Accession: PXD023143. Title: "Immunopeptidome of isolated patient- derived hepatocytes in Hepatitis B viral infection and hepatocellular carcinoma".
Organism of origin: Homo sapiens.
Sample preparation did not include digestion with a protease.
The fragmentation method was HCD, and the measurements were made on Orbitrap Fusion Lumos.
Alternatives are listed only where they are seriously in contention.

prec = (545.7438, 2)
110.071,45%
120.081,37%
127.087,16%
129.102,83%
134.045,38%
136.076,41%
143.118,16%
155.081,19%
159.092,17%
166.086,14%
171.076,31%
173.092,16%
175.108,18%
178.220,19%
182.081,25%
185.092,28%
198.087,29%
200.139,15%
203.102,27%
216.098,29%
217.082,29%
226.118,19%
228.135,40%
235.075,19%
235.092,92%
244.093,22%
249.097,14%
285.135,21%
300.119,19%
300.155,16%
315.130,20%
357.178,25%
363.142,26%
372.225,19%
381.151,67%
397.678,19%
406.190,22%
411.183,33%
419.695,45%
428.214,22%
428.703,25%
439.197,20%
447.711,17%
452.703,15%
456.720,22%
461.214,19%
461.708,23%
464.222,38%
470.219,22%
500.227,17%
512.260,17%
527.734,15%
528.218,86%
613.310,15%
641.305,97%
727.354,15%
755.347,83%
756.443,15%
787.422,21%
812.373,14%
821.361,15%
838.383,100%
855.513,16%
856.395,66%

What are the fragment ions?
110.071	Imm-H
120.081	Imm-F
134.045	y(1)
175.108	internal TT-CO
185.092	internal TT-H2O
200.139	internal LN-CO
203.102	internal TT
216.098	a(2)
217.082	y(2)-H2O
228.135	internal LN
235.092	y(2)
244.093	b(2)
285.135	internal HF
363.142	b(3)-H2O
381.151	b(3)
419.695	b(7)-H2O 2+
428.703	b(7) 2+
470.219	b(8)-H2O 2+
500.227	a(4)
512.260	internal HFLN
528.218	b(4)
613.310	a(5)
641.305	b(5)
727.354	a(6)
755.347	b(6)
838.383	b(7)-H2O
856.395	b(7)

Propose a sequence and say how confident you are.
NEHFLNTTD, 0.99

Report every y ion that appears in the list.
y1 and y2.

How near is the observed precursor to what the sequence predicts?
Error +0.3 ppm vs. calculated m/z 545.7436.

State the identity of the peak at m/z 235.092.
m/z 235.092 corresponds to y(2), i.e. the last 2 residues (TD), charge 1+.

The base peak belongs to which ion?
The peak at m/z 838.383 is assigned to b(7)-H2O, which represents the first 7 residues (NEHFLNT), charge 1+ after loss of water.